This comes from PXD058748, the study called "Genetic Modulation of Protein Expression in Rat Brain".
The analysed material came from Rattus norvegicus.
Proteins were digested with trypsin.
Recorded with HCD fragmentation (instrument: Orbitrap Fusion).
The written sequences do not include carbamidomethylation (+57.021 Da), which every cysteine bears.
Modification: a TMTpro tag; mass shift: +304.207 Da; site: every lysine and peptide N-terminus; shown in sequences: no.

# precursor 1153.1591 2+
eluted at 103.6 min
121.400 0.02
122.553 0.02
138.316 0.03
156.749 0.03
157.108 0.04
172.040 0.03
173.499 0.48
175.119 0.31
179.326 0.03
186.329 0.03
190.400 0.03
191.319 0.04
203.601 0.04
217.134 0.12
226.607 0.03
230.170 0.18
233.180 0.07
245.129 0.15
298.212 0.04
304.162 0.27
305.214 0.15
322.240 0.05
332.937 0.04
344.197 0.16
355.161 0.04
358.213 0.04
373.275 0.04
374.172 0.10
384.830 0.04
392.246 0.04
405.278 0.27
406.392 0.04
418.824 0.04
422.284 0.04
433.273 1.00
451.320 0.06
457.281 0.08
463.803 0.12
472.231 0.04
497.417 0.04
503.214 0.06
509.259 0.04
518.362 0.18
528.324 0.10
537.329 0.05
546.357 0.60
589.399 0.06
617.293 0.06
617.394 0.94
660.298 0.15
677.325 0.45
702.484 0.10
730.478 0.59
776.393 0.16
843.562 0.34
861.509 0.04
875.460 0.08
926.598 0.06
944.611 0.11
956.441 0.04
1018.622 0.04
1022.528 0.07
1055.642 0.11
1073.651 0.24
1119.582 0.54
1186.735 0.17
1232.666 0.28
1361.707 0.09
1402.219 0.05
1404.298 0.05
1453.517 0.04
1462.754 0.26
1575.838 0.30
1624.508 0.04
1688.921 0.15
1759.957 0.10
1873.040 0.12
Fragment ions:
  175.119 y1 +R
  304.162 y2 +E
  677.325 y5 +PFE
  776.393 y6 +V
  875.460 y7 +V
  1022.528 y8 +F
  1119.582 y9 +P
  1232.666 y10 +L
  1361.707 y11 +E
  1462.754 y12 +T
  1575.838 y13 +L
  1688.921 y14 +I
  1759.957 y15 +A
  1873.040 y16 +L
  433.273 b1 +Q
  546.357 b2 +L
  617.394 b3 +A
  730.478 b4 +I
  843.562 b5 +L
  944.611 b6 +T
  1073.651 b7 +E
  1186.735 b8 +L
  157.108 y1-H2O
  660.298 y5-NH3
  926.598 b6-H2O
  1055.642 b7-H2O
  405.278 a1
  518.362 a2
  589.399 a3
  702.484 a4
  217.134 int. PF-CO
  245.129 int. PF
  298.212 int. LAI
  344.197 int. PFV
  358.213 int. LPF
  374.172 int. PFE
  457.281 int. LPFV
  503.214 int. PFEE
  305.214 tag ion
Rank 1: QLAILTELPFVVPFEER - high
Modified residues: only the fixed ones | Chemical formula: C103[13C]7H174N22[15N]2O29 | Error: -0.8 ppm | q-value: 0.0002 | Observed mass: 2304.304 Da